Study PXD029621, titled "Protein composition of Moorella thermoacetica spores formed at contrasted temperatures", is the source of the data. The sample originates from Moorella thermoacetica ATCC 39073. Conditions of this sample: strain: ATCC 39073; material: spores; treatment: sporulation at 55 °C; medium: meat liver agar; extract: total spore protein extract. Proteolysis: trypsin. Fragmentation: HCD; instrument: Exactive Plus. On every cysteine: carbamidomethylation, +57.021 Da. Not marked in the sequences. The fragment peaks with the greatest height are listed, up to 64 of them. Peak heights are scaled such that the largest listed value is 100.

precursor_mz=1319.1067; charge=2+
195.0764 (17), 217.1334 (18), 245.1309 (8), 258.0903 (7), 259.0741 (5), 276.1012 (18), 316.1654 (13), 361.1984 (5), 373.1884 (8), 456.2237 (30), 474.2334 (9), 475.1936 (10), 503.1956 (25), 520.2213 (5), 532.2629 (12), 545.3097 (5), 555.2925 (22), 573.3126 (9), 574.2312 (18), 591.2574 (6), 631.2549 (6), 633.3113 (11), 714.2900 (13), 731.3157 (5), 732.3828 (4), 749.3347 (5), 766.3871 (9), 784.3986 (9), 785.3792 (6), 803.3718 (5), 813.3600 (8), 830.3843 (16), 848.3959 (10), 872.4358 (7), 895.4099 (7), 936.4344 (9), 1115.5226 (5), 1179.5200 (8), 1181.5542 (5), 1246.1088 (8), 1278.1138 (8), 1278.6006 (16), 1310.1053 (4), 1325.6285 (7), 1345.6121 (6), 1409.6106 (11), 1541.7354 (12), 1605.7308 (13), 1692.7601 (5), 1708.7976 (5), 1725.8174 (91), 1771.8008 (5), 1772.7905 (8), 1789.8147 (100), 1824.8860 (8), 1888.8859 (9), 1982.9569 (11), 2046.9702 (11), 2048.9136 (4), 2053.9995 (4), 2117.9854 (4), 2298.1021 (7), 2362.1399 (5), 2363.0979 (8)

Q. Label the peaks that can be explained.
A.
ion	m/z
b2-H2O	258.0903
b2-NH3	259.0741
b2	276.1012
int(PFA)	316.1654
y2	361.1984
int(PFAG)	373.1884
b4-CH4SO	456.2237
int(PFAGT)	474.2334
b4-NH3	503.1956
b4	520.2213
y4	532.2629
b5-NH3	574.2312
b5	591.2574
b6-NH3	631.2549
y5	633.3113
b7-H2O	731.3157
y6	732.3828
b7	749.3347
b8-CH4SO	784.3986
y14²⁺	803.3718
b8-H2O	830.3843
b8	848.3959
y8-CH4SO	872.4358
y16²⁺	895.4099
y8	936.4344
y10-CH4SO	1115.5226
y10	1179.5200
y22²⁺	1181.5542
precursor-H2O²⁺	1310.1053
y12-CH4SO	1345.6121
y12	1409.6106
y14-CH4SO	1541.7354
y14	1605.7308
y15	1692.7601
y16-CH4SO	1725.8174
y16-H2O	1771.8008
y16-NH3	1772.7905
y16	1789.8147
y17-CH4SO	1824.8860
y17	1888.8859
y19-CH4SO	1982.9569
y19	2046.9702
y20-CH4SO	2053.9995
y20	2117.9854
y22-CH4SO	2298.1021

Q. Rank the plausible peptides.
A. QM(+15.99)PFAGTVPSPVTENEGM(+15.99)VTGNWR, very high, 99%